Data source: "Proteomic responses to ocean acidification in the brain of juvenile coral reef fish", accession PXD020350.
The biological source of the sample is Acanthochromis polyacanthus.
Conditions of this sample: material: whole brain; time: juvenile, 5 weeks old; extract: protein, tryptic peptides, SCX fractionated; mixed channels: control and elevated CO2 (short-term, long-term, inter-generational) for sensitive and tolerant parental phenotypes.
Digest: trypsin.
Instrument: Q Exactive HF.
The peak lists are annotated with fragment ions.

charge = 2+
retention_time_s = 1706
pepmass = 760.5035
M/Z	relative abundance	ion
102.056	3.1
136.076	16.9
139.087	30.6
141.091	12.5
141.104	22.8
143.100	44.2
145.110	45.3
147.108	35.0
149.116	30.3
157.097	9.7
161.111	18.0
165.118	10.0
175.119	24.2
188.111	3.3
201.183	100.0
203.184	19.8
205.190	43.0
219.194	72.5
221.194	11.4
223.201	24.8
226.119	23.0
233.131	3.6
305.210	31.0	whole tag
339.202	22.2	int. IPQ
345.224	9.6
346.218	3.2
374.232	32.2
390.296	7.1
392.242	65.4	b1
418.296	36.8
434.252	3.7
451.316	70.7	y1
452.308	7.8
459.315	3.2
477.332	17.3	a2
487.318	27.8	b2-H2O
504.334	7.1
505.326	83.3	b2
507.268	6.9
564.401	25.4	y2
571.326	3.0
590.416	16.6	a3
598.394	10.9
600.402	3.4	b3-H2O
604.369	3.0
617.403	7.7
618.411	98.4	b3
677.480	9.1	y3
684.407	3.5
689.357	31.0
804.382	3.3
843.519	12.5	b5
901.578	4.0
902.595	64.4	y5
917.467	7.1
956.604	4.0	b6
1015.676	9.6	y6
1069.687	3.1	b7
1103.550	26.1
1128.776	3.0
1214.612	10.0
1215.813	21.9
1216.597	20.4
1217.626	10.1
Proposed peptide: (+304.21)-SIIPQIIK(+304.21)
ID confidence: possible
Lower-ranked matches: (+304.21)-SLLPQLLK(+304.21) (possible)
Measured neutral mass: 1518.992 Da